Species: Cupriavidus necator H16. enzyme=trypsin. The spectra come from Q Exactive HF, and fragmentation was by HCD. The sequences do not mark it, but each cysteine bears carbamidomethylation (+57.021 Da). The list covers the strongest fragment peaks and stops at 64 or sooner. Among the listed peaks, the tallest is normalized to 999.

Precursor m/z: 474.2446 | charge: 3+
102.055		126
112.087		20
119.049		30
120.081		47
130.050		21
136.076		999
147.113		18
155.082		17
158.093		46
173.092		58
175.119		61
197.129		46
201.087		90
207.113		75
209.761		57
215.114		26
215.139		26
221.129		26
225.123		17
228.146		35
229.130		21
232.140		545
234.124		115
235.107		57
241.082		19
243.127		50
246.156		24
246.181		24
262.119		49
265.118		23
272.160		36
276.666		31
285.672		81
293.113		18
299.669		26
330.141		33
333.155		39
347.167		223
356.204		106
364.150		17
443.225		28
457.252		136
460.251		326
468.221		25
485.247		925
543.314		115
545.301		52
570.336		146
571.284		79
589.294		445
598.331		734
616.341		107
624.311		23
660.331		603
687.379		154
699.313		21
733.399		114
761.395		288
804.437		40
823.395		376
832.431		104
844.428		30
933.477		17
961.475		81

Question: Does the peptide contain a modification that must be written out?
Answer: No, none to report.

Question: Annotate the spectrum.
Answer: 175.12 (y1) | 232.14 (y2) | 347.17 (y3) | 460.25 (y4) | 589.29 (y5) | 660.33 (y6) | 823.40 (y7) | 228.15 (b2) | 356.20 (b3) | 485.25 (b4) | 243.13 (b4++) | 598.33 (b5) | 299.67 (b5++) | 761.40 (b6) | 832.43 (b7) | 961.48 (b8) | 158.09 (y1-NH3) | 215.11 (y2-NH3) | 330.14 (y3-NH3) | 443.23 (y4-NH3) | 571.28 (y5-H2O) | 468.22 (b4-NH3) | 234.12 (b4-H2O++) | 457.25 (a4) | 570.34 (a5) | 733.40 (a6) | 804.44 (a7) | 933.48 (a8) | 173.09 (int(AE-CO)) | 201.09 (int(AE)) | 207.11 (int(YA-CO)) | 235.11 (int(YA)) | 364.15 (int(YAE)) | 102.06 (immonium E) | 112.09 (immonium R-NH3) | 136.08 (immonium Y)

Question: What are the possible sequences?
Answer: RAQEIYAELDGR
ID confidence: confident
Not ruled out: -

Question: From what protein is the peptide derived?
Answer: M20/M25/M40 family metallo-hydrolase (H16_B1105, Q0K278), residues 343 to 354.

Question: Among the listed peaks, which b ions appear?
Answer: b2, b3, b4, b5, b6, b7 and b8.